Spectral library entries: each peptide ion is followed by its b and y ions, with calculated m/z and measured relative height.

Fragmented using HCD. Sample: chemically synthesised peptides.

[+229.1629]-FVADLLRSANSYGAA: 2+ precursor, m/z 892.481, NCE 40
161.092	80	y2
218.114	40	y3
377.239	959	b1
381.177	30	y4
476.307	370	b2
522.824	80	b7²⁺
547.344	180	b3
566.340	10	b8²⁺
601.858	10	b9²⁺
658.880	40	b10²⁺
662.371	999	b4
702.396	40	b11²⁺
775.455	519	b5
783.927	30	b12²⁺
812.438	50	b13²⁺
888.539	180	b6
896.422	50	y9
1009.506	40	y10
1122.590	360	y11
1237.617	60	y12
1308.654	100	y13
1407.723	70	y14

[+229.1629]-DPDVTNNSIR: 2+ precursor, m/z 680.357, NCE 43
175.119	519	y1
288.203	80	y2
345.197	999	b1
375.235	80	y3
442.250	40	b2
489.278	70	y4
557.277	659	b3
603.321	50	y5
656.345	260	b4
704.369	70	y6
757.393	140	b5
803.437	509	y7
871.436	100	b6
918.464	50	y8
985.479	70	b7
1015.517	849	y9
1072.511	30	b8

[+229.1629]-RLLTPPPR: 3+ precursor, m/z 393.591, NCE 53
175.119	949	y1
185.116	10	y3²⁺
193.639	999	b1²⁺
233.642	20	y4²⁺
250.181	190	b2²⁺
272.172	380	y2
306.723	220	b3²⁺
357.247	150	b4²⁺
386.271	190	b1
466.277	220	y4
499.355	50	b2
567.325	20	y5
612.439	30	b3

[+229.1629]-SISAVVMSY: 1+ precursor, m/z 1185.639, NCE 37
269.113	20	y2
317.202	300	b1
430.286	190	b2
517.318	559	b3
588.355	999	b4
687.424	779	b5
786.492	290	b6
917.533	60	b7
1004.565	30	b8

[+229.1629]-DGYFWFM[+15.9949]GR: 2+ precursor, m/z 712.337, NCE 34
175.119	549	y1
232.140	350	y2
345.197	999	b1
379.176	40	y3
402.219	270	b2
526.244	70	y4
565.282	579	b3
859.392	60	y6
898.430	679	b5
1045.498	330	b6
1079.477	110	y8
1192.533	40	b7

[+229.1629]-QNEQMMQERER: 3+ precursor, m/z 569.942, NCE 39
175.119	967	y1
230.635	627	y3²⁺
295.156	42	y4²⁺
304.162	255	y2
358.229	393	b1
359.186	85	y5²⁺
424.706	138	y6²⁺
460.263	96	y3
472.272	691	b2
490.226	106	y7²⁺
554.255	574	y8²⁺
589.305	74	y4
601.314	935	b3
618.777	53	y9²⁺
675.798	340	y10²⁺
702.832	181	b9²⁺
717.364	117	y5
729.373	999	b4
767.353	574	b10²⁺
848.404	138	y6
860.413	372	b5
979.445	53	y7
991.454	74	b6
1248.555	64	b8